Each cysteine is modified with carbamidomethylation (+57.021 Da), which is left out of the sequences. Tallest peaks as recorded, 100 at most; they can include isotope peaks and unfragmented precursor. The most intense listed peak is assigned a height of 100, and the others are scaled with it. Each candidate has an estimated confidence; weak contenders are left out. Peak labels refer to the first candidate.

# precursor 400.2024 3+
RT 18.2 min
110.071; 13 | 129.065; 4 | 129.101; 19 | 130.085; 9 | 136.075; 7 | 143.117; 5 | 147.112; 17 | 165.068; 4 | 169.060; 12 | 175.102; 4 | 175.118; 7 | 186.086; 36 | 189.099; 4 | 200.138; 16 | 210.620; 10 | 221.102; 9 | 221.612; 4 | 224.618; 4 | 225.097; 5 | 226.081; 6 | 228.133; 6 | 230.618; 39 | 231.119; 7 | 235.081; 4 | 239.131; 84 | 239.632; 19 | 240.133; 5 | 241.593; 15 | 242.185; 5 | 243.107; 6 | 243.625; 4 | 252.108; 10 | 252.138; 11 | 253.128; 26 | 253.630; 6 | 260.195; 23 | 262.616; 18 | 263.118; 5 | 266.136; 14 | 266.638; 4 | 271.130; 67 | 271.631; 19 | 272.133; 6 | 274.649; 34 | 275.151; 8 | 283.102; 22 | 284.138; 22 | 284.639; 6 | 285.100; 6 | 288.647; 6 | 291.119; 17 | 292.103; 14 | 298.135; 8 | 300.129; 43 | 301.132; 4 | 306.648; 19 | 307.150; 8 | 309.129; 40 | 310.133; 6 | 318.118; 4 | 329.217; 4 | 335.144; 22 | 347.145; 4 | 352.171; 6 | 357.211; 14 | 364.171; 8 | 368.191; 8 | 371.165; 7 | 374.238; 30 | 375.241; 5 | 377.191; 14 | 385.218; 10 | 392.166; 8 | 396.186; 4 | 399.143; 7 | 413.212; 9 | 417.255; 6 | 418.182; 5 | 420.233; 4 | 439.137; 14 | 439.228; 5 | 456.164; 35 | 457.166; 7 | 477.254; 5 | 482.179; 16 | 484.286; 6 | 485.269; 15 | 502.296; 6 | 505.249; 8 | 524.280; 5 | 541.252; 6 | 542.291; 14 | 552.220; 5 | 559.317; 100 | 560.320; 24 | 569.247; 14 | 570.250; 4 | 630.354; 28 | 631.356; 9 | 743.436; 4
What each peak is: 110.07 = Imm-H; 129.10 = y1-H2O; 130.09 = y1-NH3; 147.11 = y1; 242.19 = y2-H2O; 260.20 = y2; 291.12 = b3-H2O; 292.10 = b3-NH3; 300.13 = int(GQN); 301.13 = int(GQN) isotope; 309.13 = b3; 310.13 = b3 isotope; 357.21 = y3-NH3; 371.17 = int(AGQN); 374.24 = y3; 375.24 = y3 isotope; 392.17 = b4-CH4SO; 399.14 = int(NHM(+15.99)); 413.21 = int(GQNL); 439.14 = b4-NH3; 456.16 = b4; 457.17 = b4 isotope; 484.29 = y4-H2O; 485.27 = y4-NH3; 502.30 = y4; 505.25 = b5-CH4SO; 541.25 = a5; 542.29 = y5-NH3; 552.22 = b5-NH3; 559.32 = y5; 560.32 = y5 isotope; 569.25 = b5; 570.25 = b5 isotope; 630.35 = y6; 631.36 = y6 isotope; 743.44 = y7
First choice: GNHM(+15.99)LAGQNLK
Probability: 99%
PTMs: oxidation on M4 | Elemental formula: C49H83N17O16S | Calculated monoisotopic mass: 1197.5924 Da | Precursor error: -5.9 ppm | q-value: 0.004 | Precursor neutral mass: 1197.585 Da | Order taken from the database: G1-H3

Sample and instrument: Proteins were digested with trypsin. How were the spectra acquired? On Orbitrap Fusion Lumos, using HCD.